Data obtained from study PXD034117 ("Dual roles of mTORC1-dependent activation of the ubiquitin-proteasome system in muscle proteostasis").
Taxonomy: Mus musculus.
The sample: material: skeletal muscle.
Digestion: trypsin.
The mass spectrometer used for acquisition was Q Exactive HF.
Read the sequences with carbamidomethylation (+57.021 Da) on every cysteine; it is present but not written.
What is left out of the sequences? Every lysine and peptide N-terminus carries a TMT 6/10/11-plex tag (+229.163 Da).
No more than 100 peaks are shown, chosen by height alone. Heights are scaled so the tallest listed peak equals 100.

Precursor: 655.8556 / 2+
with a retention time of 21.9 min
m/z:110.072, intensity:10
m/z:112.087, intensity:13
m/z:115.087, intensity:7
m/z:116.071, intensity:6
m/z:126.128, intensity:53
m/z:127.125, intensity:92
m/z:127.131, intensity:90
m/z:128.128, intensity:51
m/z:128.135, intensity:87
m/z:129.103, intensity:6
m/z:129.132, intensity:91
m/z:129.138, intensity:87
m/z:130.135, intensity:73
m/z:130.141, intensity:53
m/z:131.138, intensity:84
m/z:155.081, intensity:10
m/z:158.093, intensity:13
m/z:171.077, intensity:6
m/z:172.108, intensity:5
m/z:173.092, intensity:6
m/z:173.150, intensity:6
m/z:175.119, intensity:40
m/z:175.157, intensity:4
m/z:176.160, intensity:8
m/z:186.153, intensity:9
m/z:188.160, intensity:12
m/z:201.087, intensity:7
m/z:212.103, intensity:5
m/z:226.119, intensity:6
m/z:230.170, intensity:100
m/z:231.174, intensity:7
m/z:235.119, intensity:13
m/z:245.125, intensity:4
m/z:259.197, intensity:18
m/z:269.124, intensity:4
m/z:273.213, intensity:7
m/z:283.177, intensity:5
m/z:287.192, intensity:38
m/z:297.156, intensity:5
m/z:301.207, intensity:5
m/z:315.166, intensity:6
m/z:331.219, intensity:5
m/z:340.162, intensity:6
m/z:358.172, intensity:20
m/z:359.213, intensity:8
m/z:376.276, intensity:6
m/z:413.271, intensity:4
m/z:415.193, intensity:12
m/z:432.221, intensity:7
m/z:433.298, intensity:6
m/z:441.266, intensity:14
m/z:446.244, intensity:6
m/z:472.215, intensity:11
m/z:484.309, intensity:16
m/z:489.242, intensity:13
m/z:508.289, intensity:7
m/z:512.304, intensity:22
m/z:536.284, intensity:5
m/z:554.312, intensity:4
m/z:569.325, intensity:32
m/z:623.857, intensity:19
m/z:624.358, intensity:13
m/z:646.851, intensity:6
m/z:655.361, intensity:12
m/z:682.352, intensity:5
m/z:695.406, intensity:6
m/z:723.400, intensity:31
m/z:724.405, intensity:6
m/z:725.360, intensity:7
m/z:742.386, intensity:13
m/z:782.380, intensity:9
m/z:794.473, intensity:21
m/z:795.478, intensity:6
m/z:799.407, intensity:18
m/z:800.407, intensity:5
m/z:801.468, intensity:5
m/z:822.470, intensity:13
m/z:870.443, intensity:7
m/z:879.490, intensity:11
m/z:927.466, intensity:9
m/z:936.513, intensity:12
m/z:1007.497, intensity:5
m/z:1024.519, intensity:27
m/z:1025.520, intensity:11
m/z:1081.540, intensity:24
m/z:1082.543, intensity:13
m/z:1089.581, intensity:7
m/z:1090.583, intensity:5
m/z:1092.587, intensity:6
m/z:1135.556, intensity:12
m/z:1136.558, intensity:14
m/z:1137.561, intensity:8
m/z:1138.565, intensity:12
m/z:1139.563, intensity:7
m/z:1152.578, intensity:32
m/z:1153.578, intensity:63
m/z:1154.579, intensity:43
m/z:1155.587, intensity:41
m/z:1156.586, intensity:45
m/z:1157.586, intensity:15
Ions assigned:
| m/z | ion |
|---|---|
| 175.119 | y1 |
| 432.221 | y4 |
| 489.242 | y5 |
| 742.386 | y8 |
| 799.407 | y9 |
| 870.443 | y10 |
| 927.466 | y11 |
| 1024.519 | y12 |
| 287.192 | b1 |
| 441.266 | b3 |
| 512.304 | b4 |
| 569.325 | b5 |
| 723.400 | b7 |
| 822.470 | b8 |
| 879.490 | b9 |
| 936.513 | b10 |
| 158.093 | y1-NH3 |
| 245.125 | y2-NH3 |
| 358.172 | y3-NH3 |
| 415.193 | y4-NH3 |
| 472.215 | y5-NH3 |
| 725.360 | y8-NH3 |
| 782.380 | y9-NH3 |
| 1007.497 | y12-NH3 |
| 259.197 | a1 |
| 413.271 | a3 |
| 484.309 | a4 |
| 695.406 | a7 |
| 794.473 | a8 |
| 646.851 | precursor-H2O++ |
| 212.103 | internal-GPG |
| 226.119 | internal-PGA |
| 112.087 | imm(R-NH3) |
| 230.170 | cleaved tag |
| 126.128 | reporter ion |
| 127.125 | reporter ion |
| 127.131 | reporter ion |
| 128.128 | reporter ion |
| 128.135 | reporter ion |
| 129.132 | reporter ion |
| 129.138 | reporter ion |
| 130.135 | reporter ion |
| 130.141 | reporter ion |
| 131.138 | reporter ion |
| 231.174 | cleaved tag iso1 |
| 724.405 | b7 iso1 |
| 795.478 | a8 iso1 |
| 800.407 | y9 iso1 |
| 1025.520 | y12 iso1 |
Best candidate: GPGAGPGVGGP[Oxidation]SR
P(correct): 0.75